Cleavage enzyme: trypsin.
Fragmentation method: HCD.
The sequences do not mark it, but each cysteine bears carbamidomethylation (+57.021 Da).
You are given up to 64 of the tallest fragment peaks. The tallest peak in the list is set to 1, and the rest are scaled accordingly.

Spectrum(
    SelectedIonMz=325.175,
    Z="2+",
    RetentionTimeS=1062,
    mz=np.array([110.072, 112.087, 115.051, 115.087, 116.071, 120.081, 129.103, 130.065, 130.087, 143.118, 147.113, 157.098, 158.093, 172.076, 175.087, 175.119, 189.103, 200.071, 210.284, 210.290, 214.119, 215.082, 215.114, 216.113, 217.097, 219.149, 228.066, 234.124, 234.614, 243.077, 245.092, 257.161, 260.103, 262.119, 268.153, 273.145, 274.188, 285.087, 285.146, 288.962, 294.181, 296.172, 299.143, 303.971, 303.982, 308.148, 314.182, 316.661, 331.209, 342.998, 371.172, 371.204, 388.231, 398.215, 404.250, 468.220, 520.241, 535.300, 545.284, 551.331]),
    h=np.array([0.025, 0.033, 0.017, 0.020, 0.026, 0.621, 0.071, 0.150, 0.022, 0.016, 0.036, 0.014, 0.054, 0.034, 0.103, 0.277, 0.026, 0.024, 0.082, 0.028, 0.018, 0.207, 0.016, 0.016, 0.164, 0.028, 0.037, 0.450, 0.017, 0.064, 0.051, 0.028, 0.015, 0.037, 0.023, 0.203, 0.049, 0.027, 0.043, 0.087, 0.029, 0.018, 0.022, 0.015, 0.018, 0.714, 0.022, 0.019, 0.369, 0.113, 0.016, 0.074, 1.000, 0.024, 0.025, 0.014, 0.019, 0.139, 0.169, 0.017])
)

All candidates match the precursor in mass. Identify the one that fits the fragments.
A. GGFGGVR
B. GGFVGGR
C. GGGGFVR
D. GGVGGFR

Candidate A, GGFGGVR. Looking at matched b and y ions, we get 8 for A, 6 for B, 5 for C and 5 for D.

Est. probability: 0.98
Identified fragments:
* 175.119 = y1
* 274.188 = y2
* 331.209 = y3
* 388.231 = y4
* 535.300 = y5
* 268.153 = y5++
* 115.051 = b2
* 262.119 = b3
* 158.093 = y1-NH3
* 257.161 = y2-NH3
* 314.182 = y3-NH3
* 371.204 = y4-NH3
* 234.124 = a3
* 316.661 = prec-NH3++
* 129.103 = internal GV-CO
* 157.098 = internal GV
* 214.119 = internal GGV
* 112.087 = immonium R-NH3
* 120.081 = immonium F